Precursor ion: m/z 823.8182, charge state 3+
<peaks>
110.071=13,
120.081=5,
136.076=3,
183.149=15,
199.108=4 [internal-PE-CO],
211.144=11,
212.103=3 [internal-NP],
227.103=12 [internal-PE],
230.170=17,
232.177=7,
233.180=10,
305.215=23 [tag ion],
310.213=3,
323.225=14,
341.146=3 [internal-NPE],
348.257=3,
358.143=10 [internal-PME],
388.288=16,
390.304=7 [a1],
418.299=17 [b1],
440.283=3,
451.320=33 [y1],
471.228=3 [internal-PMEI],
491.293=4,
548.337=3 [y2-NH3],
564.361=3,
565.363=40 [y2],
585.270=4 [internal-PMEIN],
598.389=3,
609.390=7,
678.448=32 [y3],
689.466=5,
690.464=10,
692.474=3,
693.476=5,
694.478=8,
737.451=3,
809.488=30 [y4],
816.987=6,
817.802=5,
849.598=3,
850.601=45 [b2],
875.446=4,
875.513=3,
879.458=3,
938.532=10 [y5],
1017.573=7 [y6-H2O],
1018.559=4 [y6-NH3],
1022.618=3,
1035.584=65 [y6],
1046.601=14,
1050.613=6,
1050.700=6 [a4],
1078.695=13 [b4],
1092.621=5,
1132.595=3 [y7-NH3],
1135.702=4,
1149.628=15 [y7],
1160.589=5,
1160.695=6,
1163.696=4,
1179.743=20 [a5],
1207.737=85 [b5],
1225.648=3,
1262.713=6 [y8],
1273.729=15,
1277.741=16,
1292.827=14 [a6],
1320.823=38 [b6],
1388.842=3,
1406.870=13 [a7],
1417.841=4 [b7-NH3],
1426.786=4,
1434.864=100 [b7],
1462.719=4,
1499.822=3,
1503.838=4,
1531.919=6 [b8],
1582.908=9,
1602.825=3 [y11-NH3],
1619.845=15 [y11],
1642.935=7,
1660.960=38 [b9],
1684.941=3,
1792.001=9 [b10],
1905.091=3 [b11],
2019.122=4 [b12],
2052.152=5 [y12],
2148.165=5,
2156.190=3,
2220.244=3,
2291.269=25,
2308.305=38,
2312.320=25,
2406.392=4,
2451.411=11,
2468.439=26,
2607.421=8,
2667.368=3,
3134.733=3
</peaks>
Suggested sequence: (+304.21)-LK(+304.21)PMEINPEMLNK(+304.21), very high
PTMs: a TMTpro tag on the N-terminus, a TMTpro tag on K2 and a TMTpro tag on K13
Chemical formula: C92[13C]21H192N20[15N]6O29S2
Precursor error: +0.4 ppm
Intensity explained: 62%
Cleavage: one end was not made by the enzyme
Order taken from the database: P3-M4

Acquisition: Sample source (organism): Rattus norvegicus. Sample conditions: material: hippocampus; time: aged (70 weeks old at start); tmt mix: ethanol gavage and water gavage rats; fraction: 15. Digestion protease: trypsin. Instrument: Q Exactive HF.